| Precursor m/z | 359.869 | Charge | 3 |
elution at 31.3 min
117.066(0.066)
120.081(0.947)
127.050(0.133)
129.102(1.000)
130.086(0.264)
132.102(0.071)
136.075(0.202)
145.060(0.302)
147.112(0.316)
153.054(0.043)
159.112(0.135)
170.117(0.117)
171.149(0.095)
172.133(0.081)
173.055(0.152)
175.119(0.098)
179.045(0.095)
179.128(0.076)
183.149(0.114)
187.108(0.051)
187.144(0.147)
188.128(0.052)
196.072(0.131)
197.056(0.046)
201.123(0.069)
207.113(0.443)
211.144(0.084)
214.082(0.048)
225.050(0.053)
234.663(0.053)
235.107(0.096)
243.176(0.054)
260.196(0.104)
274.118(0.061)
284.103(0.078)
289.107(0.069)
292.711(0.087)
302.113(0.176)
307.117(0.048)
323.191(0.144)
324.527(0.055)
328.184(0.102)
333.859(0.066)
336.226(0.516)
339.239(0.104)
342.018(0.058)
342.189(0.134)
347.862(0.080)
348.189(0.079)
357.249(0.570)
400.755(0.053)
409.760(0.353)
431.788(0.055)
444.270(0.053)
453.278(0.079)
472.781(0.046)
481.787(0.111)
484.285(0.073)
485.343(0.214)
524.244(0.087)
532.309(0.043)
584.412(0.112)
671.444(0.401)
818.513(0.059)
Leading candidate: DGSFSVKPLK
Confidence: 99%
Mods: none; Theoretical neutral mass: 1076.5866 Da; Bond coverage: 9 of 9; Protein: E3 ubiquitin-protein ligase MGRN1 (MGRN1, O60291); Residues: 229-238; Precursor neutral mass: 1076.585 Da; Residues the ladder does not order: none
Assignments: 147.112 = y1, 260.196 = y2, 357.249 = y3, 179.128 = y3²⁺, 485.343 = y4, 243.176 = y4²⁺, 584.412 = y5, 292.711 = y5²⁺, 671.444 = y6, 336.226 = y6²⁺, 818.513 = y7, 409.760 = y7²⁺, 453.278 = y8²⁺, 481.787 = y9²⁺, 173.055 = b2, 129.102 = y1-H2O, 130.086 = y1-NH3, 339.239 = y3-H2O, 234.663 = y4-NH3²⁺, 400.755 = y7-H2O²⁺, 444.270 = y8-H2O²⁺, 472.781 = y9-H2O²⁺, 145.060 = a2, 159.112 = int(SV-CO), 183.149 = int(PL-CO), 187.108 = int(SV), 207.113 = int(SF-CO), 211.144 = int(PL), 235.107 = int(SF), 120.081 = F immonium

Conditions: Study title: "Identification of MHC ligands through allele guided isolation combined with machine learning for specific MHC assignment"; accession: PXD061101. The sample derives from Homo sapiens. Experimental condition: strain: LP-1; material: cell line MHC class I immunopeptides; extract: sequential acetonitrile elution (mix). No digest: the peptides were measured without adding a protease. How were the spectra acquired? On Q Exactive, using HCD.